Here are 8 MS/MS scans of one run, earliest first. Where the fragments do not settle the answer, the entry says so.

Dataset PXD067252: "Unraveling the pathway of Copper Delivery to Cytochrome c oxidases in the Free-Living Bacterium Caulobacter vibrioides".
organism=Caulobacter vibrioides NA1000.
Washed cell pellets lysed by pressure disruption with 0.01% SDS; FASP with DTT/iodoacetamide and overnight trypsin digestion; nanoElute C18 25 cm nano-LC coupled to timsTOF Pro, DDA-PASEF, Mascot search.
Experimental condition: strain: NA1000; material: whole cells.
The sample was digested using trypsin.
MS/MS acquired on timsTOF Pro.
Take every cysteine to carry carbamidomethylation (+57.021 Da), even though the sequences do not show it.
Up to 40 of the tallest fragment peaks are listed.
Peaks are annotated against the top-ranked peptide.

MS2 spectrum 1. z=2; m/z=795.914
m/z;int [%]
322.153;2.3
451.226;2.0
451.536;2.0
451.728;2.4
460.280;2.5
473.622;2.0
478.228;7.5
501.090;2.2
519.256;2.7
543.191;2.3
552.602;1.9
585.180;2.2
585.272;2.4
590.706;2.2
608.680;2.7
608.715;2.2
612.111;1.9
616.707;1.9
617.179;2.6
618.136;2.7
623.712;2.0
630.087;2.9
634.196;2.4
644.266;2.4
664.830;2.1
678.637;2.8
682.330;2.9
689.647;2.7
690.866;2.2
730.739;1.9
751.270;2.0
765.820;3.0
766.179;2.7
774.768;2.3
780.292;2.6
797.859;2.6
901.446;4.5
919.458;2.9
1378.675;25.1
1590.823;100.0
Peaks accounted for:
901.45  y8+
451.23  y8++
1378.68  y13+
1590.82  parent+
Hits:
1) LVPPPADSAAPDRER [tentative]

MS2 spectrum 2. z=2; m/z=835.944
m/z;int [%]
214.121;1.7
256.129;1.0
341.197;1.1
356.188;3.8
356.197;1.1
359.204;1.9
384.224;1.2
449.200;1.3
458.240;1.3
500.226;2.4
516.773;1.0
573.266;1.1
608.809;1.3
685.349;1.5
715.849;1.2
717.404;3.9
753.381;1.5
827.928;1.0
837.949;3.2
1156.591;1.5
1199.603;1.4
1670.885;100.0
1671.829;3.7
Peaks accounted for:
717.40  y6+
516.77  y9++ +TVD
608.81  y11++ +PS
214.12  b2+ +VN
384.22  b4+ +AV
1199.60  y11-NH3+
685.35  y13-NH3++
1670.89  parent+
Hits:
1) VNAVAPSTVDTEGVRR [good]

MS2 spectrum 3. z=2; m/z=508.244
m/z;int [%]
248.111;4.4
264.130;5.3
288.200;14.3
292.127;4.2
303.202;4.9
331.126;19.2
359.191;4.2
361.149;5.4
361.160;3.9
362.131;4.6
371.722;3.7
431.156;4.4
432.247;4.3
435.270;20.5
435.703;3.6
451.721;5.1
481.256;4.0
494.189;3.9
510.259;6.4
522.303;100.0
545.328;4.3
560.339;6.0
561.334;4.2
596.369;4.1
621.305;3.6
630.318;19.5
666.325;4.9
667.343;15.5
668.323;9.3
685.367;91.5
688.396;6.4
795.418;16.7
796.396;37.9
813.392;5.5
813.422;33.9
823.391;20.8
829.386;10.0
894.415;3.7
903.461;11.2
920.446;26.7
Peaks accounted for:
288.20  y2+ +IR
435.27  y3+ +F
522.30  y4+ +S
685.37  y5+ +Y
813.42  y6+ +Q
331.13  b3+ +SDQ
494.19  b4+ +Y
795.42  y6-H2O+
796.40  y6-NH3+
292.13  internal-QY
Hits:
1) SDQYSFIR [firm]

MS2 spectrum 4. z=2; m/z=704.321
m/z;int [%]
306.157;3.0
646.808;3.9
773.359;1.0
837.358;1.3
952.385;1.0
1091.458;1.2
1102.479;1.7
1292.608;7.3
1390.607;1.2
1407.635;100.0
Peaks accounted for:
306.16  y2+ +MR
837.36  y7+
952.39  y8+ +D
1292.61  y11+ +ALR
646.81  y11++
773.36  b7+
1102.48  b10+ +AEE
1091.46  y9-NH3+
1407.64  parent+
Hits:
1) DALRDAMAEEMR [good]

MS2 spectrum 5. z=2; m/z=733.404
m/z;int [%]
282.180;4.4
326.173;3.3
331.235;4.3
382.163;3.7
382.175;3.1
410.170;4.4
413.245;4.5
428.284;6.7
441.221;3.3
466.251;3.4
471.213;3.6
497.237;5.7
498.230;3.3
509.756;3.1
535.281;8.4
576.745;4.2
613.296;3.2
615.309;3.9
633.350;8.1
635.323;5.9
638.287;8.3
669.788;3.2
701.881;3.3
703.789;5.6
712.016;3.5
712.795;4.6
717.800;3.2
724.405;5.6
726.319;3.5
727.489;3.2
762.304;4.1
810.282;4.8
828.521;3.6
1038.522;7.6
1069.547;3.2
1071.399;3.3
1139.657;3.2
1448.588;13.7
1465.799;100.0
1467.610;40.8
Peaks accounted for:
331.24  y3+ +LAK
428.28  y4+ +P
828.52  y8+
633.35  y13++
638.29  b7+
1038.52  b11+
724.41  parent-H2O++
1465.80  parent+
Hits:
1) SLGAGDHTLSVPLAK [good]

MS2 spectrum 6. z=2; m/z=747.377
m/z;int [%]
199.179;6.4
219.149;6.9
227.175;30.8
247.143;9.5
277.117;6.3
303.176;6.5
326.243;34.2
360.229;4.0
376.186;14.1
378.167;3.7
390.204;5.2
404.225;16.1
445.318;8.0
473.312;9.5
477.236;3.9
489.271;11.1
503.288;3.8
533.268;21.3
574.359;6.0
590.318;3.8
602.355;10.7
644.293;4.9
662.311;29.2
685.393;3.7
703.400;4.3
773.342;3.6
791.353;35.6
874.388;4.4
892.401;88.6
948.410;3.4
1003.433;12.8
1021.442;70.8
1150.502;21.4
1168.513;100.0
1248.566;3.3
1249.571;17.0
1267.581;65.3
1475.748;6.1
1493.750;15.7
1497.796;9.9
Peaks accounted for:
303.18  y3+ +GAR
404.23  y4+ +T
533.27  y5+ +E
662.31  y6+ +E
791.35  y7+ +E
892.40  y8+ +T
1021.44  y9+ +E
1168.51  y10+ +F
1267.58  y11+ +V
227.18  b2+ +LI
326.24  b3+ +V
473.31  b4+ +F
602.36  b5+ +E
703.40  b6+ +T
644.29  y6-H2O+
773.34  y7-H2O+
874.39  y8-H2O+
1003.43  y9-H2O+
1150.50  y10-H2O+
1249.57  y11-H2O+
685.39  b6-H2O+
199.18  a2+
445.32  a4+
574.36  a5+
1493.75  parent+
219.15  internal-VF-CO
247.14  internal-VF
277.12  internal-FE
360.23  internal-IVF
376.19  internal-VFE
378.17  internal-FET
477.24  internal-VFET
489.27  internal-IVFE
Hits:
1) LIVFETEEETGAR [firm]

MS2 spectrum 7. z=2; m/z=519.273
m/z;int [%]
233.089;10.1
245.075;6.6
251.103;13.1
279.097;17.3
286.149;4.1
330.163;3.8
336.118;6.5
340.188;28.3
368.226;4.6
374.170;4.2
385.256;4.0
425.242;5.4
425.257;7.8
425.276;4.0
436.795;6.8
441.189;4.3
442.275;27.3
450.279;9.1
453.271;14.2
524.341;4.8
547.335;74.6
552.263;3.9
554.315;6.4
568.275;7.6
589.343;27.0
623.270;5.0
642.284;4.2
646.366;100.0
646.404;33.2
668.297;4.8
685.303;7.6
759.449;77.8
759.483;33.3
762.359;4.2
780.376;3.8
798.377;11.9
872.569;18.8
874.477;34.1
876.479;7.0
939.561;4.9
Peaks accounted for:
385.26  y3+ +PIR
442.28  y4+ +G
589.34  y5+ +F
646.37  y6+ +G
759.45  y7+ +L
874.48  y8+ +D
279.10  b2+ +YD
368.23  y3-NH3+
374.17  b3-H2O+
251.10  a2+
Hits:
1) YDLGFGPIR [firm]
Probable co-eluting peptide: LDETPELIVPFKR/3 at m/z 519.63, with y3+ 450.28, y4+ 547.34, y5+ 646.40, b6+ 685.30, y6+ 759.48, y7+ 872.57

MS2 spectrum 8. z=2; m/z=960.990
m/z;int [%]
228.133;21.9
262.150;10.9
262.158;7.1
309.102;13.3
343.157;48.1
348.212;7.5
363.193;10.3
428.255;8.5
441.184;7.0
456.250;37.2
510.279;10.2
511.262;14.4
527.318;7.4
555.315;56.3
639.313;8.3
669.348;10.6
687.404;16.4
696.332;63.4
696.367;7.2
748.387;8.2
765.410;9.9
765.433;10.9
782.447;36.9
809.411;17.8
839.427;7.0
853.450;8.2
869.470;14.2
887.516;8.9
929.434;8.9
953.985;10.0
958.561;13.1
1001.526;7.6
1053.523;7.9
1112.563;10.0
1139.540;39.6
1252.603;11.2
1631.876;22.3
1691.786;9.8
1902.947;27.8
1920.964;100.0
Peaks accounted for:
262.15  y2+ +SR
363.19  y3+ +T
639.31  y5+ +EF
696.33  y6+ +G
809.41  y7+ +L
1139.54  y10+ +SDQ
1252.60  y11+ +L
228.13  b2+ +NI
343.16  b3+ +D
456.25  b4+ +L
555.32  b5+ +V
669.35  b6+ +N
782.45  b7+ +L
869.47  b8+ +S
1112.56  b10+ +DQ
765.41  b7-NH3+
527.32  a5+
1920.96  parent+
Hits:
1) NIDLVNLSDQLGEFTSR [firm]